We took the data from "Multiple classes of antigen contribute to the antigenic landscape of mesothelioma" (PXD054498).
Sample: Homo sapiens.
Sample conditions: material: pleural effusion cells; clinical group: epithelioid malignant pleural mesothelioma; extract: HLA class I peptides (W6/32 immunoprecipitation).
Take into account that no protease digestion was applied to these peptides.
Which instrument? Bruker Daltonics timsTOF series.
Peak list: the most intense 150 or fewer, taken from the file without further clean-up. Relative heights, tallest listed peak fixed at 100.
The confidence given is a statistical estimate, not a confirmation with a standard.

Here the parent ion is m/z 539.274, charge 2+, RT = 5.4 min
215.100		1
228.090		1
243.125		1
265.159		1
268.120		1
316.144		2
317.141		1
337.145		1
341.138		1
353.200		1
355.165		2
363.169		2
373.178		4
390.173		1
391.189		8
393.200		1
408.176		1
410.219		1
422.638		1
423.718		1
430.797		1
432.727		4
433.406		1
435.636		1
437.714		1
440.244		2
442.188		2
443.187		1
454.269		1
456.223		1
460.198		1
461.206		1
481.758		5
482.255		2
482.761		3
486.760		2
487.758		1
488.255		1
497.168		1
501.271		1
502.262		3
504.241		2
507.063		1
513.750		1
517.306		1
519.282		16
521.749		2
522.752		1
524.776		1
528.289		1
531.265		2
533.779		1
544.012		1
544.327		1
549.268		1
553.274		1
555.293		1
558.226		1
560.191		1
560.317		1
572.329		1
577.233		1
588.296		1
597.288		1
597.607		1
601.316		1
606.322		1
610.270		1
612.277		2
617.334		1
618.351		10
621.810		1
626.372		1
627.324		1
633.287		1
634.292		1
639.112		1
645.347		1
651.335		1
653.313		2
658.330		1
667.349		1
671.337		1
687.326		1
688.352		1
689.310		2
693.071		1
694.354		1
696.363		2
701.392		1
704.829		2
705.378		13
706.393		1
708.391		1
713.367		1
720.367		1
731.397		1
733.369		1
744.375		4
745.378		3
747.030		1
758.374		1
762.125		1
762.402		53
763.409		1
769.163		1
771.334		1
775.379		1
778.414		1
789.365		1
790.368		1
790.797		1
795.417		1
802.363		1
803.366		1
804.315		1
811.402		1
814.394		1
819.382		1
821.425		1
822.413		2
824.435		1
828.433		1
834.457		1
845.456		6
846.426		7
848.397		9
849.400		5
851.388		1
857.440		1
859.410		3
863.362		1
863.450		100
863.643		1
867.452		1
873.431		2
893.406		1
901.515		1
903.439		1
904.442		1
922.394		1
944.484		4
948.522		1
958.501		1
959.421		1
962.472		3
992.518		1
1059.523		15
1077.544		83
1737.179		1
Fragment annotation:
y3 +SER: 391.189
y4 +K: 519.282
y5 +V: 618.351
y6 +S: 705.378
y6^2: 353.200
y7 +G: 762.402
y8 +T: 863.450
y9^2 +V: 481.758
b2 +DV: 215.100
b3 +T: 316.144
b5 +GS: 460.198
b9: 903.439
y3-18: 373.178
y4-18: 501.271
y4-17: 502.262
y5-17: 601.316
y6-17: 688.352
y8-17: 846.426
y8-17^2: 423.718
b5-18: 442.188
precursor: 1077.544
b5-18 M+1: 443.187
b5 M+1: 461.206
y9^2 M+1: 482.255
y6 M+1: 706.393
y7 M+1: 763.409
b9 M+1: 904.442
Peptide matches:
1) DVTGSVKSER 0.99
Explained intensity: 66%
Cleavages seen: 8 of 9
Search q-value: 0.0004
Protein: Vesicle-associated membrane protein 4 (VAMP4, O75379)
Precursor neutral mass: 1076.533 Da
Residues the ladder does not order: S8-E9